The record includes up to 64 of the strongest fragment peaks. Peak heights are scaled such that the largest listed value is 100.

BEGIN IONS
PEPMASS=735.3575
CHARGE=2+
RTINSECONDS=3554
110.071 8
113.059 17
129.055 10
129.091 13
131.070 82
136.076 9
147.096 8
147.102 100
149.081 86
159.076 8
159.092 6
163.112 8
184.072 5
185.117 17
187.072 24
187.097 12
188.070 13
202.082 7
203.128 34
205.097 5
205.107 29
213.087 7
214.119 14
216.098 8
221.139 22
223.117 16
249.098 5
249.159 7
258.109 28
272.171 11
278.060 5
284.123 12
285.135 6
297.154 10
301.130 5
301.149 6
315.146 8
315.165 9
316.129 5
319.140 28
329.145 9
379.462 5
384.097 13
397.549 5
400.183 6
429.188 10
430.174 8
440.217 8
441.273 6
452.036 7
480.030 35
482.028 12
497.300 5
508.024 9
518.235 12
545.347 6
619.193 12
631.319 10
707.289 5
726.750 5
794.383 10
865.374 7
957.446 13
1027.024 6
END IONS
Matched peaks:
110.071,imm(H)
136.076,imm(Y)
159.076,a2
187.072,b2
258.109,b3
301.130,y2-H2O
301.149,a4
319.140,y2
329.145,b4
400.183,b5
429.188,y3-H2O
430.174,y3-NH3
518.235,y4
631.319,y5
794.383,y6
957.446,y7
Best match: GEAAALYYLAQHY
Probability: 99%
PTMs: none
Formula: C69H96N16O20
Calculated mass: 1468.6987 Da
Precursor mass error: +1.2 ppm
Explained intensity: 21%
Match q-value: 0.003
Observed mass: 1468.700 Da
Cleavage: one end was not made by the enzyme
Stretches of unproven order: G1-E2, A10-Q11, H12-Y13

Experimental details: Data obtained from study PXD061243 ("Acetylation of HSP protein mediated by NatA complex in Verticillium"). Sample: Verticillium dahliae. Recorded for this sample: strain: Vd592; material: mycelium. Enzymatic digestion was performed using trypsin. Fragmentation: HCD; instrument: Q Exactive.